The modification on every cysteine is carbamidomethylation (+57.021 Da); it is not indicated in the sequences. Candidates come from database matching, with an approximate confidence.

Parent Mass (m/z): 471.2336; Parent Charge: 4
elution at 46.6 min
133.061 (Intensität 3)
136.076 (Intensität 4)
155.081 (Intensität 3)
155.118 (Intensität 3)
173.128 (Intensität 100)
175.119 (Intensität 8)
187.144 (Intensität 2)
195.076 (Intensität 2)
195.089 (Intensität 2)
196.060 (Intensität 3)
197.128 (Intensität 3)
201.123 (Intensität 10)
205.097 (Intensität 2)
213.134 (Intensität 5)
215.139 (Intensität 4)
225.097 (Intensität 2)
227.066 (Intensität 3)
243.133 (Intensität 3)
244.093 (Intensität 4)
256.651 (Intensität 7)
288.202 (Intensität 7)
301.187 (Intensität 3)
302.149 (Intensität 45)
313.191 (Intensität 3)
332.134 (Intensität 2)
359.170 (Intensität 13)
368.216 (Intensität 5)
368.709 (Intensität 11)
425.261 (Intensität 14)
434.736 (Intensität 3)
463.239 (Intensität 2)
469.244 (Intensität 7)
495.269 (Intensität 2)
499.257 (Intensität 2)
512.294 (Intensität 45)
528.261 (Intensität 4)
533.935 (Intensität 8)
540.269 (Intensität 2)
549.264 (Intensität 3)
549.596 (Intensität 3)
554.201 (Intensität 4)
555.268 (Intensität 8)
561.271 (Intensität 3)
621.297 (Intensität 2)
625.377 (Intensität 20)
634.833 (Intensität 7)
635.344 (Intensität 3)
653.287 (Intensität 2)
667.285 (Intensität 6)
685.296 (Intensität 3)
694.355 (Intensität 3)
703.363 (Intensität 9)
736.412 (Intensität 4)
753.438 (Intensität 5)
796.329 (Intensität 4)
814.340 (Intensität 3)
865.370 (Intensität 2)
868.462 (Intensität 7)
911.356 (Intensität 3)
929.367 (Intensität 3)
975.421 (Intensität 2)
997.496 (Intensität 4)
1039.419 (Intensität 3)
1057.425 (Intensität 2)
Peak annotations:
a2: 173.128
y1: 175.119
internal TL-CO: 187.144
internal HG: 195.089
internal TL-H2O: 197.128
b2: 201.123
y3²⁺: 213.134
internal TL: 215.139
internal SH: 225.097
internal IE: 243.133
internal DQ: 244.093
y4²⁺: 256.651
y2: 288.202
y5²⁺: 313.191
y6-H2O²⁺: 368.216
y6-NH3²⁺: 368.709
y3: 425.261
y7²⁺: 434.736
y12³⁺: 469.244
y4-NH3: 495.269
y8²⁺: 499.257
y4: 512.294
y14³⁺: 561.271
y5: 625.377
y11²⁺: 634.833
y12-H2O²⁺: 694.355
y12²⁺: 703.363
y6-NH3: 736.412
y6: 753.438
y7: 868.462
y8: 997.496
Match: SIEM[Oxidation]HGTLEDQLSHLR (confident)
PTMs: oxidation on M4 | Molecular formula: C78H128N24O28S | Calculated monoisotopic mass: 1880.9051 Da | Error: +0.1 ppm | Backbone bonds with an ion: 11 of 15 | Neutral mass: 1880.905 Da | Stretches of unproven order: S1-I2, E3-M4, G6-L8

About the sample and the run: Sampled organism(s): Homo sapiens. Sample details: strain: HCA2-hTert; material: primary fibroblasts; genotype: ATG5 knockout; treatment: heavy SILAC labeling (13C6 Arg, 13C6 Lys); time: 4 days of labeling; medium: SILAC MEM with 15% dialyzed FBS; setting: confluent quiescent culture; fraction: 4. Peptides were fragmented with HCD.